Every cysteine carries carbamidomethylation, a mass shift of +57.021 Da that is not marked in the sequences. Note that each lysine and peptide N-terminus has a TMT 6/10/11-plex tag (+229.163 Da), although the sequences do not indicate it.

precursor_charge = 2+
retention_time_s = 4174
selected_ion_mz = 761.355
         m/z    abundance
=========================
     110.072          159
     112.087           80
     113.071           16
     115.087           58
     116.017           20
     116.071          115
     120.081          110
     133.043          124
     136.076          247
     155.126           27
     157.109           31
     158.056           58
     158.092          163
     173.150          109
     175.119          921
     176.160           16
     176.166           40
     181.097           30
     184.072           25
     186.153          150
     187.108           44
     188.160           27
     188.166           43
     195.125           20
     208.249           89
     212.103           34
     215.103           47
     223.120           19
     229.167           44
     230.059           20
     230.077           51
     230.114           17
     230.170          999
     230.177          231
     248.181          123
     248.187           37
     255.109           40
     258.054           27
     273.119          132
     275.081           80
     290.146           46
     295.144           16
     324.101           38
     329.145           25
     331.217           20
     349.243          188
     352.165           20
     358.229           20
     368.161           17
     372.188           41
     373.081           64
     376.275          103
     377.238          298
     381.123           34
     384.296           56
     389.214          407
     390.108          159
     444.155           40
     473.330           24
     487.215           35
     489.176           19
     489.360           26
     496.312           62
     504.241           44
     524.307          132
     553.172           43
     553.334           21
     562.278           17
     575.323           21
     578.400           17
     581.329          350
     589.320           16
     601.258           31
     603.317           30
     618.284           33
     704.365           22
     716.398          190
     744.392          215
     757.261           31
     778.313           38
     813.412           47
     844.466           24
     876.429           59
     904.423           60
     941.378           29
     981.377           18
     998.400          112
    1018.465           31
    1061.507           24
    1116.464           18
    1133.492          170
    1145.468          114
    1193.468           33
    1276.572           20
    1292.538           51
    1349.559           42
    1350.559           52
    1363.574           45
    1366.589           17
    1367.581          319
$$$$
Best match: FFGYCNDVDR, probability 99%
Mods: only the fixed ones; Molecular formula: C65[13C]4H97N16[15N]O20S; Protein: COX assembly mitochondrial protein 2 homolog (CMC2, Q9NRP2); Protein positions: 33-42; Organism: Homo sapiens; Measured neutral mass: 1520.695 Da; Residues the ladder does not order: none
Annotated peaks:
y1 175.119
y2 290.146
y3 389.214
y4 504.241
y5 618.284
y6 778.313
y7 941.378
y8 998.400
y9 1145.468
b1 377.238
b2 524.307
b3 581.329
b4 744.392
b5 904.423
b6 1018.465
b7 1133.492
y1-18 157.109
y1-17 158.092
y2-17 273.119
y3-17 372.188
y4-17 487.215
y5-17 601.258
y8-17 981.377
b7-17 1116.464
a1 349.243
a2 496.312
a3 553.334
a4 716.398
a5 876.429
int(DV-28) 187.108
int(DV) 215.103
int(ND) 230.077
int(CN) 275.081
int(YC) 324.101
int(NDV) 329.145
int(FGY) 368.161
int(GYC) 381.123
int(CND) 390.108
int(CNDV) 489.176
int(YCND) 553.172
imm(R-17) 112.087
imm(F) 120.081
imm(C(cam)) 133.043
imm(Y) 136.076
whole tag 230.170

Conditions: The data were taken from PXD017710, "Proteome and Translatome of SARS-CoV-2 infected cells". The sample derives from Homo sapiens. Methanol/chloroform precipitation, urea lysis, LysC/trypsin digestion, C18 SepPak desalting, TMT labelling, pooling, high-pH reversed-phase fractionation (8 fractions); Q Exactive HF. The sample: run type: fraction series; material: cells; fraction: 4. enzyme=trypsin. Fragmentation: HCD; instrument: Q Exactive HF.